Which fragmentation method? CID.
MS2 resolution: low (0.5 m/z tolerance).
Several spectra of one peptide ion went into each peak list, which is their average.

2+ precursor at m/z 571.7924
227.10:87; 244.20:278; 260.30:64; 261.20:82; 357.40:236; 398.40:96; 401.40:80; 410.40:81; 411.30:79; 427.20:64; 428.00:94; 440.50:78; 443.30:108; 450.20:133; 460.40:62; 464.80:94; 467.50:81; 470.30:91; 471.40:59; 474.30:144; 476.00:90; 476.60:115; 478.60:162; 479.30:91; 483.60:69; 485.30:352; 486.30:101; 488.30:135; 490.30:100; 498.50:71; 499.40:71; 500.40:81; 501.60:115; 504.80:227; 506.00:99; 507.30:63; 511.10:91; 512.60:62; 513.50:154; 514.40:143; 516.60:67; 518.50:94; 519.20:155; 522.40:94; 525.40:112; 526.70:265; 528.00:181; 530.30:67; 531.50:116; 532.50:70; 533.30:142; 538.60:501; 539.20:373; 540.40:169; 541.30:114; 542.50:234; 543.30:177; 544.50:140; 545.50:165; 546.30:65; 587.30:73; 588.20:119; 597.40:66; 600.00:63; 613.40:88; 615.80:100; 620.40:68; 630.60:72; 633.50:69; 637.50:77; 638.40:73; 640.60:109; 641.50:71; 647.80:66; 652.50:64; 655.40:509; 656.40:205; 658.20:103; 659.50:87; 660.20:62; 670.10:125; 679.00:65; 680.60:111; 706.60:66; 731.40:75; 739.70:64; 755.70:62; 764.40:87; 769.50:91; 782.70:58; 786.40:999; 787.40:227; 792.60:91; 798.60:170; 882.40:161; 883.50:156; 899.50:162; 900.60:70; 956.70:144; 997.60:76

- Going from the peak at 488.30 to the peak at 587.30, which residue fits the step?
  The gap is 99.00, which matches valine (V), residue mass 99.07.

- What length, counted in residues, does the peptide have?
  Residues: 10.

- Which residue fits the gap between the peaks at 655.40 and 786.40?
  With a residue mass of 131.04, methionine (M) matches the gap of 131.00.

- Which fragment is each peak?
  261.20: y2 +NK
398.40: y3 +H
485.30: y4 +S
655.40: y6 +VA
786.40: y7 +M
899.50: y8 +I
244.20: b2 +WG
488.30: b4 +IM
587.30: b5 +V
882.40: b8 +ASH
470.30: b4-H2O
486.30: y4 M+1
656.40: y6 M+1
787.40: y7 M+1
900.60: y8 M+1

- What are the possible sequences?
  {"WGIMVASHNK": "very strong"}